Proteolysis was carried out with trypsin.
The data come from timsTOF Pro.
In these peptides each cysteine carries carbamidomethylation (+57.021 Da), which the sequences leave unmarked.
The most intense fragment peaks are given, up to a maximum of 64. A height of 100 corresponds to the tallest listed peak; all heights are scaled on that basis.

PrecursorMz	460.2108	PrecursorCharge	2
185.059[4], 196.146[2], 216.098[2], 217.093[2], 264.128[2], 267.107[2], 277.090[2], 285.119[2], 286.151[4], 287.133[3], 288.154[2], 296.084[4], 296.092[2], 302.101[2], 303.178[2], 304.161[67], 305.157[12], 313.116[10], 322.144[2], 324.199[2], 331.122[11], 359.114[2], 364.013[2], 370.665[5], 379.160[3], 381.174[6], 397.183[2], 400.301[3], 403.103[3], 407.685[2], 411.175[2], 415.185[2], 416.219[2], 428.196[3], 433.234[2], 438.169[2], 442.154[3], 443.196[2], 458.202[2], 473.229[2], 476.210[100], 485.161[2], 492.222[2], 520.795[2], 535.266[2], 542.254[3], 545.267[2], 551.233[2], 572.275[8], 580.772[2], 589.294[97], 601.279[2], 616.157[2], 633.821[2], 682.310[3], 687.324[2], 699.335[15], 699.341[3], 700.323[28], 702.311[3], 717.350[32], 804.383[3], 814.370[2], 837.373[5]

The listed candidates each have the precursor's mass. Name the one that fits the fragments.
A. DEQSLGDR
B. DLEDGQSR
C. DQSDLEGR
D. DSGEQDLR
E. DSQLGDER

The peptide is DSQLGDER (E). Matched b and y ions per candidate: 1 for A, 1 for B, 3 for C, 2 for D and 6 for E.

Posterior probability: 99%
Fragment ions:
* 216.098 = internal SQ
* 286.151 = y_2-H2O
* 287.133 = y_2-NH3
* 304.161 = y_2
* 313.116 = b_3-H2O
* 331.122 = b_3
* 458.202 = y_4-H2O
* 476.210 = y_4
* 589.294 = y_5
* 699.341 = y_6-H2O
* 700.323 = y_6-NH3
* 717.350 = y_6
* 804.383 = y_7